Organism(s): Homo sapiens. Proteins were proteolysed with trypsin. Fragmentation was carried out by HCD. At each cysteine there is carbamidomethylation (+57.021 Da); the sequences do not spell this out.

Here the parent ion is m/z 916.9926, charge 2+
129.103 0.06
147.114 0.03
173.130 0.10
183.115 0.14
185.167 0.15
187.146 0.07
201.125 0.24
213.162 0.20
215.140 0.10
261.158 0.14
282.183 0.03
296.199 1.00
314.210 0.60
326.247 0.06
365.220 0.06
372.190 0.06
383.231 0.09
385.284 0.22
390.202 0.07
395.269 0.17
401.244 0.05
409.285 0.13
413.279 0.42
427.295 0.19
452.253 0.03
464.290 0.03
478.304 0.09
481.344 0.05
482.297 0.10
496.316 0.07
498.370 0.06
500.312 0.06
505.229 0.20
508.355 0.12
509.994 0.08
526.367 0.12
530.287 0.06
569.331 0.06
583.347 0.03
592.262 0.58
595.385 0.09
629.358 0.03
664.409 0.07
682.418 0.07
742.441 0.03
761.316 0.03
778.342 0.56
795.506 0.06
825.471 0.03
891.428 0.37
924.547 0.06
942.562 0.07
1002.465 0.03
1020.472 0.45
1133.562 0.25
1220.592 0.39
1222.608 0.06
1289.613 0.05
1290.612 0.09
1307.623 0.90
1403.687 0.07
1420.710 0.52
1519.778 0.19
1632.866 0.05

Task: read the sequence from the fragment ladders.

The neutral mass of the precursor (m/z 916.9926, 2+) is 1831.971 Da.

From the C-terminus, the y series, with water plus one proton (19.018) as its origin:
y1 147.114: +128.096 = K
y2 261.158: +114.044 = N
y3 390.202: +129.044 = E
y4 505.229: +115.027 = D
y5 592.262: +87.033 = S
y6 778.342: +186.080 = W
y7 891.428: +113.086 = L/I
y8 1020.472: +129.044 = E
y9 1133.562: +113.090 = L/I
y10 1220.592: +87.030 = S
y11 1307.623: +87.031 = S
y12 1420.710: +113.087 = L/I
y13 1519.778: +99.068 = V
y14 1632.866: +113.088 = L/I
Delta (MH+ - last y): 200.11 = a gap that may be L/I + S, or T + V (this step gives no order)

b ladder, starting at 1.007 for a proton, read from the N-terminus:
b2 201.125: +200.118 = a gap that may be L/I + S, or T + V (this step gives no order)
b3 314.210: +113.085 = L/I
b4 413.279: +99.069 = V
b5 526.367: +113.088 = L/I
b(n) 942.562: +416.195 = an unread stretch

From these steps alone: [200.118]LVLSSLELWSDENK. L stands for leucine or isoleucine, which have the same mass.

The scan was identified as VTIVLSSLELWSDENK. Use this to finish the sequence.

200.118 Da is VT, whose residues add up to 200.116.
Peptide mass: 1831.957 Da (calculated).

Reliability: secure
Fragment annotation: 147.11 is y1 +K | 261.16 is y2 +N | 390.20 is y3 +E | 505.23 is y4 +D | 592.26 is y5 +S | 778.34 is y6 +W | 891.43 is y7 +L | 1020.47 is y8 +E | 1133.56 is y9 +L | 1220.59 is y10 +S | 1307.62 is y11 +S | 1420.71 is y12 +L | 1519.78 is y13 +V | 1632.87 is y14 +I | 201.13 is b2 +VT | 314.21 is b3 +I | 413.28 is b4 +V | 526.37 is b5 +L | 942.56 is b9 | 129.10 is y1-H2O | 372.19 is y3-H2O | 761.32 is y6-NH3 | 1002.47 is y8-H2O | 1289.61 is y11-H2O | 1403.69 is y12-NH3 | 183.12 is b2-H2O | 296.20 is b3-H2O | 395.27 is b4-H2O | 508.36 is b5-H2O | 595.39 is b6-H2O | 682.42 is b7-H2O | 795.51 is b8-H2O | 924.55 is b9-H2O | 173.13 is a2 | 385.28 is a4 | 498.37 is a5 | 185.17 is IV-CO internal | 187.15 is TI-CO internal | 213.16 is IV internal | 215.14 is TI internal | 326.25 is IVL internal | 401.24 is LSSL internal | 427.30 is TIVL internal